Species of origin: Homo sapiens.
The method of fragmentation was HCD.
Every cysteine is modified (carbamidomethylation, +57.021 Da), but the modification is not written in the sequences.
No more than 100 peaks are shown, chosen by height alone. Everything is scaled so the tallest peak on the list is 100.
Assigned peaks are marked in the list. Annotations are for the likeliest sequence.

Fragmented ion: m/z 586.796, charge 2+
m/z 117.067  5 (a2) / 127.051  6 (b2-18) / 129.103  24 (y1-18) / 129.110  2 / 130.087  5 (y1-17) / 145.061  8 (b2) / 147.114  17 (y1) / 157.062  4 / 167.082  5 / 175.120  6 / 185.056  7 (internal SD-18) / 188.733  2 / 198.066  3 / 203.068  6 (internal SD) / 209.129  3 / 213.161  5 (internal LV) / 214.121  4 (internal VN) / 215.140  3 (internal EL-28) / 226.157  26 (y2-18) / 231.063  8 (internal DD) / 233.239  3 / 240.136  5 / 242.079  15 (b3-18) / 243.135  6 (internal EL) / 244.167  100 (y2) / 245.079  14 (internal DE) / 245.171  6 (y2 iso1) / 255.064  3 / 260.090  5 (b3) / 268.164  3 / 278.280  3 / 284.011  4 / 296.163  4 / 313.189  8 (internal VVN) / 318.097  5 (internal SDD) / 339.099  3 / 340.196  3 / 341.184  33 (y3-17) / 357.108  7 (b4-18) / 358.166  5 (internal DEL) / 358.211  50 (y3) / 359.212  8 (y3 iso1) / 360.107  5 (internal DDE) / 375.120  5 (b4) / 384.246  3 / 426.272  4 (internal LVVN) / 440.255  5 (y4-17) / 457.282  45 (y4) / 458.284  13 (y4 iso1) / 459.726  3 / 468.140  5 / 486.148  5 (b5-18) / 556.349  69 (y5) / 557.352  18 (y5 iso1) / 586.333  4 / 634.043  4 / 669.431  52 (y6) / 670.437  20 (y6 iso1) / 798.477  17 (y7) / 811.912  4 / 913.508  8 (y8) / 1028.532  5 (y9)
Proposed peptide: GSDDELVVNPK [99%]
Modifications: none
Molecular formula: C49H81N13O20
Theoretical neutral mass: 1171.5721 Da
Share of listed intensity explained: 89%
Protein: GATOR1 complex protein DEPDC5 (DEPDC5, O75140)
Residues: 18-28
Taxon: Homo sapiens
Measured neutral mass: 1171.577 Da
Order taken from the database: G1-S2